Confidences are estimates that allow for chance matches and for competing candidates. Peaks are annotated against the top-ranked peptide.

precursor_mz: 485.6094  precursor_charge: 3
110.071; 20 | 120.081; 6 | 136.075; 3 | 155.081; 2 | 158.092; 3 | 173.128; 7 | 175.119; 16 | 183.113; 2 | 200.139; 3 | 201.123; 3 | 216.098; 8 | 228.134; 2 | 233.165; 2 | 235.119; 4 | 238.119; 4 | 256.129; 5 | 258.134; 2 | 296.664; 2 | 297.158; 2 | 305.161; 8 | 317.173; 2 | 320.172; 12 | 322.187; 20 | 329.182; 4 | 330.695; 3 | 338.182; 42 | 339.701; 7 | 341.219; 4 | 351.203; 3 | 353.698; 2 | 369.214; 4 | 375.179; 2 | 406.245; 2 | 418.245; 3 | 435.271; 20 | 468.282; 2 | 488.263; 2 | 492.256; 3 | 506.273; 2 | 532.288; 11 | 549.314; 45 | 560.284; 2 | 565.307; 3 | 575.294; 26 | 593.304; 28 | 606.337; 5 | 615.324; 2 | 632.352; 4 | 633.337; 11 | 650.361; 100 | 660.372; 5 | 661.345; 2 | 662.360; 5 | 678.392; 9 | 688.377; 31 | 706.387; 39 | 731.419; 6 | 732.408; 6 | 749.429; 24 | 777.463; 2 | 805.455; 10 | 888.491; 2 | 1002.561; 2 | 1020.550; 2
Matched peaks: 175.119 y1, 322.187 y2, 435.271 y3, 549.314 y4, 650.361 y5, 749.429 y6, 201.123 b2, 338.182 b3, 492.256 b5, 593.304 b6, 297.158 b6^2, 706.387 b7, 353.698 b7^2, 805.455 b8, 1020.550 b10, 158.092 y1-NH3, 305.161 y2-NH3, 418.245 y3-NH3, 532.288 y4-NH3, 632.352 y5-H2O, 633.337 y5-NH3, 317.173 y5-NH3^2, 731.419 y6-H2O, 732.408 y6-NH3, 183.113 b2-H2O, 320.172 b3-H2O, 575.294 b6-H2O, 688.377 b7-H2O, 888.491 b9-H2O, 173.128 a2, 565.307 a6, 678.392 a7, 777.463 a8, 155.081 int. PG, 200.139 int. NL-CO, 216.098 int. TN, 228.134 int. NL, 235.119 int. HP, 238.119 int. PGT-H2O, 256.129 int. PGT, 329.182 int. TNL, 369.214 int. PGTI, 468.282 int. PGTIV, 110.071 imm H, 120.081 imm F
Match: SLHPGTIVTNLFR
Estimated confidence: 99%
Mods: none | Peptide ends: one end was not made by the enzyme

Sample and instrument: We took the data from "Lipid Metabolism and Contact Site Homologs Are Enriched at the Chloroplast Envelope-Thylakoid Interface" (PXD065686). Sample from Lathyrus oleraceus. Sample details: material: chloroplast membrane fraction; extract: sucrose gradient membrane fraction, in-gel tryptic digest. Proteins were proteolysed with trypsin. Instrument for these spectra: Orbitrap Eclipse.